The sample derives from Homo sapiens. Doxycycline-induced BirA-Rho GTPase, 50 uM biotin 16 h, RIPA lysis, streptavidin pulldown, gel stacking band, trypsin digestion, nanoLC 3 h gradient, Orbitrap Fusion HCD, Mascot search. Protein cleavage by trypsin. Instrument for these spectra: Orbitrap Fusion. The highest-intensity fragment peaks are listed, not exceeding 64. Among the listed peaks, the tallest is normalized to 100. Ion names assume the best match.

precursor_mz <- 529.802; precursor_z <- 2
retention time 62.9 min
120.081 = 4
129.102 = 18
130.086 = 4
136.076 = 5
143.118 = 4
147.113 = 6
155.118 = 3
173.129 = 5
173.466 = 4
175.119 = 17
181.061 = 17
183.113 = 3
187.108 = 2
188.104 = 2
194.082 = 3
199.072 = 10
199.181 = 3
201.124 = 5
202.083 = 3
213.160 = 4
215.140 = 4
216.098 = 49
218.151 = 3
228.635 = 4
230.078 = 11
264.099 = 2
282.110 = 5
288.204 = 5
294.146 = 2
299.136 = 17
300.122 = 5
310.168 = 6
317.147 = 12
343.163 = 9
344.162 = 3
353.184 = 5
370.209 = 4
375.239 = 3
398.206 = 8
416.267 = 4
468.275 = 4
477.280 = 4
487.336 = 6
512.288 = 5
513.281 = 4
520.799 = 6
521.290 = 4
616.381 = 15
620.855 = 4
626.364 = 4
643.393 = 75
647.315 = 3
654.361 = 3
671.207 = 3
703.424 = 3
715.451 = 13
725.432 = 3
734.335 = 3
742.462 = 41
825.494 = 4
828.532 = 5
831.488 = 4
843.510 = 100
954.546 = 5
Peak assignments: 175.119 y1+; 288.204 y2+; 416.267 y3+; 643.393 y5+; 742.462 y6+; 843.510 y7+; 216.098 b2+; 317.147 b3+; 513.281 y4-NH3+; 626.364 y5-NH3+; 725.432 y6-NH3+; 825.494 y7-H2O+; 954.546 y8-NH3+; 477.280 y8-H2O++; 199.072 b2-NH3+; 299.136 b3-H2O+; 300.122 b3-NH3+; 398.206 b4-H2O+; 188.104 a2+; 520.799 parent-H2O++; 521.290 parent-NH3++; 173.129 int. TV-CO; 183.113 int. TV-H2O; 201.124 int. TV; 213.160 int. VL
Peptide: SQTVLNQLR
Conf.: high, 99%
Could also be: none close
Mods: none | Formula: C44H79N15O15 | Explained intensity: 66% | Measured neutral mass: 1057.589 Da | Order not shown by the fragments: S1-Q2, L5-N6
Another precursor seems to contribute: NDLVEALKR, charge 2, m/z 529.30; its peaks: 230.078 b2+; 343.163 b3+; 487.336 y4+; 616.381 y5+; 715.451 y6+; 828.532 y7+